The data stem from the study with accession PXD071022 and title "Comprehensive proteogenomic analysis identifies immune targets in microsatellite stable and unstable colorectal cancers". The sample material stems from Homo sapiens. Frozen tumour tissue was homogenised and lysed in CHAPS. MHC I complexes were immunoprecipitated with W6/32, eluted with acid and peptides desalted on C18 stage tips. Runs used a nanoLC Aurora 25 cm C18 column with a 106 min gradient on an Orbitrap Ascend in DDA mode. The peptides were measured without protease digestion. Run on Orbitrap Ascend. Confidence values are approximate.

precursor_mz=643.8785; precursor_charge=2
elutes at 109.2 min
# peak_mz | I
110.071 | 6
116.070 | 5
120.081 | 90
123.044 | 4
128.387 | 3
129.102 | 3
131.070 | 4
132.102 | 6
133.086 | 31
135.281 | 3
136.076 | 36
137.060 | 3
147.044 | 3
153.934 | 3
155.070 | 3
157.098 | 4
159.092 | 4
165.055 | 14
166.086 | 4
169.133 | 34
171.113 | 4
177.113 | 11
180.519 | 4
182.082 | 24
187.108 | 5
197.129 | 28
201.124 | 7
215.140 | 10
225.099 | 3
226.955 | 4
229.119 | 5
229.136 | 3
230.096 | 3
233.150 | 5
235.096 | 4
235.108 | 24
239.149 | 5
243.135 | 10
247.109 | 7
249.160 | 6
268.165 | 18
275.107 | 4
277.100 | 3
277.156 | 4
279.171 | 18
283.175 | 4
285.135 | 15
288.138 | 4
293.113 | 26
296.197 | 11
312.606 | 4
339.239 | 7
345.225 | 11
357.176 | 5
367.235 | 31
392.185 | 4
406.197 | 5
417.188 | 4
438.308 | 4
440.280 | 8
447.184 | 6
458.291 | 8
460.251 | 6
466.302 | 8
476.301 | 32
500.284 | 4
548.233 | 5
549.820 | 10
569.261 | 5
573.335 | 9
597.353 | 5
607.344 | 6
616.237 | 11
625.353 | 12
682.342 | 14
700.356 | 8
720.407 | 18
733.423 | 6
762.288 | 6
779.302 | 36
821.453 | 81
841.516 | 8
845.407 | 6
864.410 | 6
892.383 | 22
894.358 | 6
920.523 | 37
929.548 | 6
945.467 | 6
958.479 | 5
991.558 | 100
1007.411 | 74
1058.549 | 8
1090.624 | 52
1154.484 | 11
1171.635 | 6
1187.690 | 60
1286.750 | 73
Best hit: VPVAVTFLDRVA
Certainty: very strong, 99%
PTMs: none; Chemical formula: C60H99N15O16; Explained intensity: 50%; Bond coverage: 10 of 11; Source protein: Mitochondrial inner membrane protease subunit 2 (IMMP2L, Q96T52); Protein's organism: Homo sapiens; Residues whose order the peaks leave open: V11-A12
Peak identities: 120.081 Imm-F, 169.133 a2, 171.113 y2-H2O, 197.129 b2, 201.124 int(VT), 229.119 int(LD), 268.165 int(PVA), 296.197 b3, 339.239 a4, 345.225 y3, 367.235 b4, 438.308 a5, 460.251 y4, 466.302 b5, 549.820 b10²⁺, 573.335 y5, 720.407 y6, 821.453 y7, 920.523 y8, 991.558 y9, 1090.624 y10, 1187.690 y11, 1286.750 precursor